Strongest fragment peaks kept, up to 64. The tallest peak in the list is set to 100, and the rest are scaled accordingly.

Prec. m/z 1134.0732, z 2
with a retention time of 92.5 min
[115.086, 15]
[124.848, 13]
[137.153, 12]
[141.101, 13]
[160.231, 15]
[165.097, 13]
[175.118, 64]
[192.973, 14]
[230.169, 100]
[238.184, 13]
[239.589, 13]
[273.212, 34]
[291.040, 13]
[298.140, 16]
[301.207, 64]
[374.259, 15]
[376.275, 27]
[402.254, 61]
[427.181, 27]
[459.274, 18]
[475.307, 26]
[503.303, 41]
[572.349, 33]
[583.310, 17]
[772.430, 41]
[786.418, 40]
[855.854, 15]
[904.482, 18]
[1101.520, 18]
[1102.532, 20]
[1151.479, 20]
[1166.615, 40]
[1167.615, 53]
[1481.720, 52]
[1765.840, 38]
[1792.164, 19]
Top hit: (+229.16)-ATTPADGEEPAPEAEALAAAR [90%]
Elemental formula: C93[13C]4H156N25[15N]O36
Error: +1.7 ppm
Matched intensity: 71%
Protein match: EKC/KEOPS complex subunit TP53RK (TP53RK, Q96S44)
Residues the ladder does not order: P4-D6, G7-E9, P10-E13, A14-E15, A16-A20
Identified fragments:
175.118: y1
230.169: intact tag
273.212: a1
298.140: int(EPA)
301.207: b1
374.259: a2
402.254: b2
427.181: int(EEPA)
475.307: a3
503.303: b3
572.349: y6
772.430: y8
786.418: b6
1101.520: b9
1102.532: b9 isotope
1166.615: y12
1167.615: y12 isotope
1481.720: y15

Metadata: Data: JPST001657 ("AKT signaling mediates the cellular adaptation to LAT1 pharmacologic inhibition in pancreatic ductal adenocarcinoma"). Sample source (organism): Homo sapiens. Experimental condition: strain: MIA PaCa-2; material: cells. The peptides result from digestion with trypsin. The instrument was Q Exactive.